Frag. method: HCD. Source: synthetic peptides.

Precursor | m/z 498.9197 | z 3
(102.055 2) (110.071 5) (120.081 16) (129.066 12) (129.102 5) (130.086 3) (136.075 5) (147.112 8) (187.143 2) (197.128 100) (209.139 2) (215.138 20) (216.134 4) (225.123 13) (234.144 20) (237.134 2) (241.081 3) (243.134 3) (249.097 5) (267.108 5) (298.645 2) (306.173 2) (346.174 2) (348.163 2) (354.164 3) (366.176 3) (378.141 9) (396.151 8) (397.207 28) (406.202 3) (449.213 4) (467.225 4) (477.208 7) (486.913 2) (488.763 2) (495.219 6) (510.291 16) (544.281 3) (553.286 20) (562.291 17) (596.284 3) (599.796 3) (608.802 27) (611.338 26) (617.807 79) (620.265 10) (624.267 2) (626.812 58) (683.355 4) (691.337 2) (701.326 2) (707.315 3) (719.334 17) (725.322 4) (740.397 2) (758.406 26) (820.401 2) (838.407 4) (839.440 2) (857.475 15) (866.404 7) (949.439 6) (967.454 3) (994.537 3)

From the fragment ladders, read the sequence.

Precursor (3+) at m/z 498.9197: neutral mass 1493.737 Da.

y series, reading in from the C-terminus, initial value water plus a proton (19.018):
y1 147.112: +128.094 = K
y2 234.144: +87.032 = S
y3 397.207: +163.063 = Y
y4 510.291: +113.084 = L/I
y5 611.338: +101.047 = T
y6 758.406: +147.068 = F
y7 857.475: +99.069 = V
y8 994.537: +137.062 = H
Between the last y ion and the whole peptide (MH+): 500.21 = a gap, left open

What the steps support is [500.21]HVFTLYSK; they leave the rest open. Any L could be I.

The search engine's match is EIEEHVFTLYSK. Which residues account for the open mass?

500.21 Da is EIEE, whose residues add up to 500.212.
The peptide's calculated mass is 1493.740 Da.

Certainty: firm
Explained peaks: 102.055 [a1], 110.071 [imm H], 120.081 [imm F], 129.102 [y1-H2O], 130.086 [y1-NH3], 136.075 [imm Y], 147.112 [y1], 209.139 [internal HV-CO], 215.138 [a2], 216.134 [y2-H2O], 225.123 [b2-H2O], 234.144 [y2], 237.134 [internal HV], 243.134 [b2], 249.097 [internal EH-H2O], 267.108 [internal EH], 306.173 [y5^2], 354.164 [b3-H2O], 366.176 [internal EHV], 378.141 [internal EEH-H2O], 396.151 [internal EEH], 397.207 [y3], 488.763 [y8-H2O^2], 495.219 [internal EEHV], 510.291 [y4], 553.286 [y9-H2O^2], 562.291 [y9^2], 611.338 [y5], 617.807 [y10-H2O^2], 620.265 [b5-H2O], 626.812 [y10^2], 683.355 [y11^2], 719.334 [b6-H2O], 740.397 [y6-H2O], 758.406 [y6], 857.475 [y7], 866.404 [b7-H2O], 967.454 [b8-H2O], 994.537 [y8]